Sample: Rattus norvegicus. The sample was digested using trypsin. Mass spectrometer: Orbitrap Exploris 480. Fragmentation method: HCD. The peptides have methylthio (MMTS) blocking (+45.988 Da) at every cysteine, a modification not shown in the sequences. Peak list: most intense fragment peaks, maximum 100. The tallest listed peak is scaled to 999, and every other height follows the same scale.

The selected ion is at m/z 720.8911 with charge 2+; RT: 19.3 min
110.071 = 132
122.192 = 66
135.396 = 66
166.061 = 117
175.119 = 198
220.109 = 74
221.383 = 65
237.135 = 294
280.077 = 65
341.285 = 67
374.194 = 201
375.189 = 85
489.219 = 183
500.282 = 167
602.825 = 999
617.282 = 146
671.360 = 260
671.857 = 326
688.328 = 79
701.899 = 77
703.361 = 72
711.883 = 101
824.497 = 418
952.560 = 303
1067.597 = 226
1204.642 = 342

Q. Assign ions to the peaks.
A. 110.07 imm(H), 175.12 y1, 237.14 b2, 374.19 b3, 489.22 b4, 500.28 y4, 602.83 y10²⁺, 617.28 b5, 671.36 y11²⁺, 671.86 y11²⁺ isotope, 711.88 parent-H2O²⁺, 824.50 y7, 952.56 y8, 1067.60 y9, 1204.64 y10

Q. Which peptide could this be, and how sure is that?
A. VHHDQPVKPLDR
Confidence in the match: 0.99

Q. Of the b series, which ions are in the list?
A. b2, b3, b4 and b5.

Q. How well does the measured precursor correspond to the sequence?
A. Using the theoretical m/z of 720.8889, one obtains an error of +3.0 ppm.

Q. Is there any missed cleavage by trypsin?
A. No.